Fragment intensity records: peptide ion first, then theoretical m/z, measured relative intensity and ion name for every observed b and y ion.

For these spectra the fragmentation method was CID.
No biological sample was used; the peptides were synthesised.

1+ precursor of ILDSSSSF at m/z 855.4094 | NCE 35
• 253.118 | 3 (y2)
• 340.150 | 6 (y3)
• 342.202 | 5 (b3)
• 427.182 | 8 (y4)
• 429.234 | 17 (b4)
• 514.214 | 16 (y5)
• 516.266 | 36 (b5)
• 603.298 | 43 (b6)
• 629.241 | 34 (y6)
• 690.330 | 100 (b7)
• 742.325 | 8 (y7)

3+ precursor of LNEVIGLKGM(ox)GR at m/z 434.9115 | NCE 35
• 228.134 | 12 (b2)
• 339.192 | 1 (y6^2)
• 357.177 | 4 (b3)
• 367.703 | 24 (y7^2)
• 424.245 | 57 (y8^2)
• 456.245 | 2 (b4)
• 473.779 | 26 (y9^2)
• 538.300 | 100 (y10^2)
• 569.329 | 1 (b5)
• 595.322 | 32 (y11^2)

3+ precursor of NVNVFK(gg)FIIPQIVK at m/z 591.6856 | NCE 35
• 214.119 | 11 (b2)
• 246.181 | 1 (y2)
• 292.692 | 8 (y5^2)
• 328.162 | 6 (b3)
• 349.234 | 10 (y6^2)
• 359.265 | 2 (y3)
• 405.776 | 2 (y7^2)
• 408.722 | 3 (b6^2)
• 427.230 | 25 (b4)
• 479.310 | 7 (y8^2)
• 482.256 | 7 (b7^2)
• 487.324 | 3 (y4)
• 538.798 | 21 (b8^2)
• 574.298 | 19 (b5)
• 584.377 | 100 (y5)
• 600.379 | 3 (y9^2)
• 643.866 | 3 (b10^2)
• 673.913 | 12 (y10^2)
• 697.461 | 66 (y6)
• 707.896 | 3 (b11^2)
• 723.448 | 4 (y11^2)
• 764.438 | 15 (b12^2)
• 780.469 | 65 (y12^2)
• 810.545 | 18 (y7)
• 813.972 | 4 (b13^2)
• 816.436 | 7 (b6)
• 830.003 | 3 (y13^2)
• 957.613 | 7 (y8)
• 963.505 | 10 (b7)
• 1076.589 | 12 (b8)
• 1189.673 | 2 (b9)

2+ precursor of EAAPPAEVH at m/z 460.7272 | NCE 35
• 156.077 | 1 (y1)
• 201.087 | 3 (b2)
• 255.145 | 4 (y2)
• 272.124 | 5 (b3)
• 325.169 | 100 (y6^2)
• 360.687 | 11 (y7^2)
• 384.188 | 8 (y3)
• 396.206 | 2 (y8^2)
• 455.225 | 1 (y4)
• 552.278 | 21 (y5)
• 649.330 | 20 (y6)
• 720.367 | 3 (y7)

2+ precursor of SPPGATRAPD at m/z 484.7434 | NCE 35
• 185.092 | 17 (b2)
• 231.098 | 8 (y2)
• 282.145 | 6 (b3)
• 302.135 | 2 (y3)
• 339.166 | 3 (b4)
• 344.175 | 1 (y7^2)
• 369.698 | 2 (b8^2)
• 392.701 | 100 (y8^2)
• 410.203 | 7 (b5)
• 418.225 | 4 (b9^2)
• 441.227 | 21 (y9^2)
• 458.236 | 5 (y4)
• 559.283 | 9 (y5)
• 630.321 | 5 (y6)
• 667.352 | 3 (b7)
• 687.342 | 12 (y7)
• 738.389 | 14 (b8)
• 784.395 | 82 (y8)

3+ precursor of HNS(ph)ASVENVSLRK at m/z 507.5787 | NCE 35
• 147.113 | 4 (y1)
• 208.653 | 2 (y3^2)
• 252.109 | 39 (b2)
• 289.092 | 3 (b5^2)
• 301.703 | 23 (y5^2)
• 303.214 | 18 (y2)
• 338.626 | 5 (b6^2)
• 358.724 | 74 (y6^2)
• 403.147 | 28 (b7^2)
• 416.298 | 29 (y3)
• 419.107 | 12 (b3)
• 423.246 | 37 (y7^2)
• 460.169 | 28 (b8^2)
• 472.780 | 21 (y8^2)
• 490.145 | 28 (b4)
• 503.330 | 43 (y4)
• 516.296 | 10 (y9^2)
• 551.814 | 76 (y10^2)
• 553.219 | 9 (b10^2)
• 577.177 | 33 (b5)
• 602.398 | 53 (y5)
• 635.314 | 34 (y11^2)
• 676.245 | 28 (b6)
• 687.812 | 100 (b12^2)
• 692.335 | 36 (y12^2)
• 716.441 | 63 (y6)
• 805.288 | 36 (b7)
• 845.484 | 15 (y7)
• 919.331 | 52 (b8)
• 944.552 | 2 (y8)
• 1018.399 | 6 (b9)
• 1031.584 | 2 (y9)

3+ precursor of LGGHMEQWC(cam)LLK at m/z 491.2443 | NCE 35
• 147.113 | 1 (y1)
• 260.197 | 2 (y2)
• 313.142 | 2 (b6^2)
• 360.199 | 4 (y5^2)
• 365.193 | 2 (b4)
• 373.281 | 3 (y3)
• 377.171 | 7 (b7^2)
• 424.228 | 1 (y6^2)
• 470.211 | 6 (b8^2)
• 533.312 | 12 (y4)
• 550.226 | 4 (b9^2)
• 554.270 | 2 (y8^2)
• 606.768 | 8 (b10^2)
• 622.799 | 2 (y9^2)
• 625.276 | 3 (b6)
• 651.310 | 9 (y10^2)
• 663.310 | 5 (b11^2)
• 679.821 | 100 (y11^2)
• 719.391 | 16 (y5)
• 753.335 | 5 (b7)
• 847.449 | 3 (y6)

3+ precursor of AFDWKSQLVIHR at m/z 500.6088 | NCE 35
• 175.119 | 1 (y1)
• 213.135 | 1 (y3^2)
• 219.113 | 6 (b2)
• 262.669 | 3 (y4^2)
• 312.178 | 3 (y2)
• 334.140 | 3 (b3)
• 425.262 | 16 (y3)
• 426.756 | 6 (y7^2)
• 432.206 | 1 (b7^2)
• 488.748 | 8 (b8^2)
• 490.804 | 6 (y8^2)
• 524.330 | 10 (y4)
• 538.282 | 2 (b9^2)
• 583.843 | 21 (y9^2)
• 637.414 | 5 (y5)
• 641.357 | 100 (y10^2)
• 663.354 | 1 (b11^2)
• 714.891 | 7 (y11^2)
• 852.505 | 2 (y7)
• 863.405 | 2 (b7)
• 976.489 | 3 (b8)

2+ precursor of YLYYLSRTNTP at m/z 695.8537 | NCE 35
• 217.118 | 6 (y2)
• 277.155 | 56 (b2)
• 440.218 | 61 (b3)
• 557.780 | 64 (y9^2)
• 588.310 | 6 (y5)
• 603.281 | 33 (b4)
• 614.322 | 14 (y10^2)
• 675.342 | 100 (y6)
• 716.365 | 39 (b5)
• 788.426 | 67 (y7)
• 951.489 | 89 (y8)
• 1114.553 | 89 (y9)

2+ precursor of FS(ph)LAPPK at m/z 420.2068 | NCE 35
• 147.113 | 5 (y1)
• 244.166 | 10 (y2)
• 263.173 | 2 (y5^2)
• 315.074 | 11 (b2)
• 341.218 | 100 (y3)
• 412.255 | 37 (y4)
• 428.158 | 5 (b3)
• 499.195 | 63 (b4)
• 525.340 | 21 (y5)
• 596.248 | 5 (b5)
• 692.338 | 11 (y6)
• 693.301 | 7 (b6)

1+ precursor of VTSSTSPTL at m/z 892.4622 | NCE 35
• 330.202 | 96 (y3)
• 375.187 | 11 (b4)
• 417.234 | 71 (y4)
• 476.235 | 4 (b5)
• 518.282 | 18 (y5)
• 563.267 | 100 (b6)
• 605.314 | 24 (y6)
• 660.320 | 7 (b7)
• 692.346 | 95 (y7)
• 761.368 | 56 (b8)
• 793.394 | 9 (y8)